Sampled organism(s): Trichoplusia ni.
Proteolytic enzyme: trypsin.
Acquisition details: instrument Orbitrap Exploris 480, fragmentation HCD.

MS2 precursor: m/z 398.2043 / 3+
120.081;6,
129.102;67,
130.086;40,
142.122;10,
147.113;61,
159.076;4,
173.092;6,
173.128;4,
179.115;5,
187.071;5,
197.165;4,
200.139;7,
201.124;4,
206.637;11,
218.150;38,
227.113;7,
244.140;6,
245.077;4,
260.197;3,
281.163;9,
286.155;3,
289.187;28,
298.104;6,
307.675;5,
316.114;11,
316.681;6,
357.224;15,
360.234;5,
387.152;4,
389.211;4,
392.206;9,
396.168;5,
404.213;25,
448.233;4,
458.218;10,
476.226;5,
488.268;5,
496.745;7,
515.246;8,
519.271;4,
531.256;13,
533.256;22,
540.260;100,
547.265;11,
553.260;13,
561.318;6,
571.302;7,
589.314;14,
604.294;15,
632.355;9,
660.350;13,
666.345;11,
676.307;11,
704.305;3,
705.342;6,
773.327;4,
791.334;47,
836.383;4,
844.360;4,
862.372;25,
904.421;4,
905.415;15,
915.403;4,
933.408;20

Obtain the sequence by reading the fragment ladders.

At charge 3+, a precursor m/z of 398.2043 gives a neutral mass of 1191.591 Da.

y ions, from the C-terminus, starting at water plus a proton (19.018):
y1 147.113: +128.095 = K
y2 218.150: +71.037 = A
y3 289.187: +71.037 = A
y4 404.213: +115.026 = D
y5 533.256: +129.043 = E
y6 604.294: +71.038 = A
y7 705.342: +101.048 = T
y8 836.383: +131.041 = M
From: last y ion; to: whole peptide (MH+); difference: 356.22 = an unresolved gap

Starting from a proton (1.007), the b series reads from the N-terminus:
b2 201.124: +200.117 = a gap that may be L/I + S, or T + V (this step gives no order)
b3 357.224: +156.100 = R
b4 488.268: +131.044 = M
b5 589.314: +101.046 = T
b6 660.350: +71.036 = A
b8 904.421: +244.071 = a gap that may be D + E, or M(+15.99) + P (this step gives no order)
What remains between the final b ion and the whole peptide (MH+, less water)? 270.17 = an unresolved gap

That gives [200.117]RMTAEDAAK; these steps do not settle the rest.

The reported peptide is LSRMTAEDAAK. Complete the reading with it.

200.117 Da is LS, whose residues add up to 200.116.
The peptide's calculated mass is 1191.592 Da.

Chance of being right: 0.99
Identified fragments:
129.102,y1-H2O
130.086,y1-NH3
147.113,y1
159.076,internal DA-CO
173.092,internal TA
173.128,a2
179.115,b3++
187.071,internal DA
200.139,y2-H2O
201.124,b2
218.150,y2
244.140,internal SR
245.077,internal ED
286.155,b5-H2O++
289.187,y3
298.104,internal AED-H2O
316.114,internal AED
357.224,b3
387.152,internal AEDA
404.213,y4
476.226,internal SRMT
488.268,b4
496.745,y9++
515.246,y5-H2O
531.256,y10-H2O++
533.256,y5
540.260,y10++
561.318,a5
571.302,b5-H2O
589.314,b5
604.294,y6
632.355,a6
660.350,b6
705.342,y7
836.383,y8
904.421,b8